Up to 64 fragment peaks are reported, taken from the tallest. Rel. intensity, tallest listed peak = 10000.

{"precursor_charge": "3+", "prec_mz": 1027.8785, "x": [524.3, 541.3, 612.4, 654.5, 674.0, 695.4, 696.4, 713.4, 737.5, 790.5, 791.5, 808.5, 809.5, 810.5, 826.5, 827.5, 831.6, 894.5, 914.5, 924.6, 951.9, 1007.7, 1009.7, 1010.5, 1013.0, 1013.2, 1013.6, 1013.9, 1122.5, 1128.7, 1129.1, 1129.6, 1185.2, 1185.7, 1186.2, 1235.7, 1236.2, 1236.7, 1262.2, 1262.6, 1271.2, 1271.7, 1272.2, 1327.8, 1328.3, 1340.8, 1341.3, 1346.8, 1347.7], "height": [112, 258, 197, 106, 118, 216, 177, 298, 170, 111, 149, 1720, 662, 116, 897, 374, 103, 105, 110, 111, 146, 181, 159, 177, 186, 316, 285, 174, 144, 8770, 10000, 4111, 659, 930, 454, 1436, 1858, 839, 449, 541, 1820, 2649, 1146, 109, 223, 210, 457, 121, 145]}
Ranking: {"GLEQIATLPDPVGEISDLTYRPSGIQVGR": 0.90}
Molecular formula: C135H221N37O45
Explained intensity: 38%
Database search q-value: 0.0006
Neutral mass: 3080.614 Da
Residues the ladder does not order: G1-I5, P9-R29
Fragment matches:
* 541.3 = b5
* 695.4 = b7-H2O
* 713.4 = b7
* 808.5 = b8-H2O
* 826.5 = b8
* 827.5 = b8 isotope
* 1013.6 = y19-H2O++
* 1128.7 = y21++
* 1185.2 = y22++
* 1235.7 = y23++
* 1262.2 = y24-H2O++
* 1271.2 = y24++

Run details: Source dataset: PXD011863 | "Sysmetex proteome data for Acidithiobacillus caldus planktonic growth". Biological source: Acidithiobacillus caldus. Recorded for this sample: material: planktonic cells. Protease for the digest: trypsin. Instrument for these spectra: LTQ Orbitrap Elite. The fragment scans are low resolution (about ±0.5 m/z).